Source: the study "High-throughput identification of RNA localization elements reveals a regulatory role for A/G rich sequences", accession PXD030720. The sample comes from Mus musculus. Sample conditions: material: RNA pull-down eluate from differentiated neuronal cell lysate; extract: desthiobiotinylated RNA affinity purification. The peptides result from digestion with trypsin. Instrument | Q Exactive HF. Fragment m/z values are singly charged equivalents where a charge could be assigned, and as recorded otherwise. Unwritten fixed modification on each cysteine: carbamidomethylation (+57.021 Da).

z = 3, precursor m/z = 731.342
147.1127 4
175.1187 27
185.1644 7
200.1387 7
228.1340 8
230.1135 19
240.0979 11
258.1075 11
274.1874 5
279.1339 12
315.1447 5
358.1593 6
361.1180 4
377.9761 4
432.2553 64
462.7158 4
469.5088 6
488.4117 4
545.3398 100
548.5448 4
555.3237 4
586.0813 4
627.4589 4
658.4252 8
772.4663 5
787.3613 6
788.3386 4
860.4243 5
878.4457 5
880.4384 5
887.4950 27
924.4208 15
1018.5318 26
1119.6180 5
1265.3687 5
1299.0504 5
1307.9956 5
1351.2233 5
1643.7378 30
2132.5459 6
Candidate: QWLNMDEQEMDNIIGTVR
How sure: 99%
Modifications: none | Molecular formula: C92H146N26O32S2 | Explained intensity: 68% | Bond coverage: 10 of 17 | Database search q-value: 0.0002 | Precursor neutral mass: 2191.004 Da | Residues whose order the peaks leave open: Q1-W2, L3-D6, E7-E9, G15-T16
Fragment matches:
175.1187: y1+
200.1387: int(LN-CO)
228.1340: int(LN)
230.1135: int(EQ-CO)
240.0979: int(EQ-H2O)
258.1075: int(EQ)
274.1874: y2+
315.1447: b2+
361.1180: int(NMD)
432.2553: y4+
545.3398: y5+
658.4252: y6+
772.4663: y7+
788.3386: b6+
887.4950: y8+
1018.5318: y9+